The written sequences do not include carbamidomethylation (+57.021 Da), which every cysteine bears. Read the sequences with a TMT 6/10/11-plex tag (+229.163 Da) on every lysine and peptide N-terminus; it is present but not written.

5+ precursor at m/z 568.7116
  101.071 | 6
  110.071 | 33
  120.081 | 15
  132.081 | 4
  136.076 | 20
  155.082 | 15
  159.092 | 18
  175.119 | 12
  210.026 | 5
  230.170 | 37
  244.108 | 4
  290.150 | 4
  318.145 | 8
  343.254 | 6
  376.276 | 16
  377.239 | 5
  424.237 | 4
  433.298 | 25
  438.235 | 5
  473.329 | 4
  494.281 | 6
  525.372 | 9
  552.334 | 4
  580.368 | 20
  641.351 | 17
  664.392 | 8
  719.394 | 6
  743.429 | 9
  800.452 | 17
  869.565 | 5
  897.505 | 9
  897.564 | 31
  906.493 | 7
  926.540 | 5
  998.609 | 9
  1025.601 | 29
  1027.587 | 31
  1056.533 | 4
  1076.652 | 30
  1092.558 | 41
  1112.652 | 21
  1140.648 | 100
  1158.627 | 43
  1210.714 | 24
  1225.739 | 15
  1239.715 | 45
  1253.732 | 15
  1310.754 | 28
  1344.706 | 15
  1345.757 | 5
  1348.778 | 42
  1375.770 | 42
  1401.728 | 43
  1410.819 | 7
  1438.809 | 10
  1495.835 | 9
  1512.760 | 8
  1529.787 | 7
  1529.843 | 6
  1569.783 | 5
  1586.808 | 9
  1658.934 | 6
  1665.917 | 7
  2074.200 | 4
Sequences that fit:
- FYKENLGQGWMTQKHER [high, 99%]
PTMs: only the fixed ones; Error: +0.3 ppm; Intensity explained: 54%; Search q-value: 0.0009; Protein: Epoxide hydrolase 1 (EPHX1, P07099); Position in protein: 373-389; Species: Homo sapiens; Residues whose order the peaks leave open: Y2-K3, E4-N5, Q13-K14, H15-E16
Annotated peaks:
- 101.071: immonium Q
- 110.071: immonium H
- 120.081: immonium F
- 136.076: immonium Y
- 159.092: immonium W
- 175.119: y1
- 230.170: whole tag
- 244.108: GW internal
- 377.239: b1
- 800.452: b14(3+)
- 869.565: a3
- 897.564: b3
- 926.540: y5
- 1027.587: y6
- 1112.652: a5
- 1140.648: b5
- 1158.627: y7
- 1225.739: a6
- 1253.732: b6
- 1310.754: b7
- 1344.706: y8
- 1401.728: y9
- 1410.819: a8
- 1438.809: b8
- 1495.835: b9
- 1512.760: y10-NH3
- 1529.787: y10
- 1569.783: y11-NH3
- 1586.808: y11

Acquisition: organism=Homo sapiens. Conditions of this sample: material: esophageal biopsy; multiplexed: Barrett's esophagus, paired adjacent normal and non-Barrett's control biopsies. The sample was digested using trypsin. Data were collected on Q Exactive HF-X. Charge deconvolution was applied to those fragments whose charge was readable.